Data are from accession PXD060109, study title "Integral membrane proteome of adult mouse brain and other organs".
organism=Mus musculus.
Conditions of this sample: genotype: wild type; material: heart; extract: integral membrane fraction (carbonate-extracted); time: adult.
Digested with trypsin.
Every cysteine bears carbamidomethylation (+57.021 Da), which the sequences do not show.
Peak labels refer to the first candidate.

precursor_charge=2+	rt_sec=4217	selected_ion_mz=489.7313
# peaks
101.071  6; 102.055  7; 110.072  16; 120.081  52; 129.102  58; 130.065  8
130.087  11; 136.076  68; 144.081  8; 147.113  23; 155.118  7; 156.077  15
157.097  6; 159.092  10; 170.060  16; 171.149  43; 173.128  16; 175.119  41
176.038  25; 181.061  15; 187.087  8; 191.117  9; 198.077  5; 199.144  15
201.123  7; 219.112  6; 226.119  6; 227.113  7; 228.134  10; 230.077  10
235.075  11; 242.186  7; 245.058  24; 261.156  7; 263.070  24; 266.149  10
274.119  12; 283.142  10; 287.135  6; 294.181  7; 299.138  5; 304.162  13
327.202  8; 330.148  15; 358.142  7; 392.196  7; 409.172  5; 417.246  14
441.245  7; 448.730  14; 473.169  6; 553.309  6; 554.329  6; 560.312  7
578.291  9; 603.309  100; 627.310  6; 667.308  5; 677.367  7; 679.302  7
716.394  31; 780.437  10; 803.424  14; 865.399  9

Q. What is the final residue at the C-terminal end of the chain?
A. Arginine, R.

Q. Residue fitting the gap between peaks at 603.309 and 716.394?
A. Spacing 113.085 -> leucine or isoleucine (L/I), residue mass 113.084.

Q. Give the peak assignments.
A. 603.309: y(5) | 175.119: y(1) | 716.394: y(6) | 176.038: b(1) | 263.070: b(2) | 245.058: b(2)-H2O | 417.246: y(3) | 803.424: y(7) | 304.162: y(2) | 235.075: a(2) | 358.142: b(3)-H2O | 102.055: imm. E | 287.135: y(2)-NH3 | 473.169: b(4)-H2O

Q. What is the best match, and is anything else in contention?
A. [Formyl]-M[Oxidation]SLDAIER
Est. probability: 0.90

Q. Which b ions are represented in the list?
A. b1 and b2.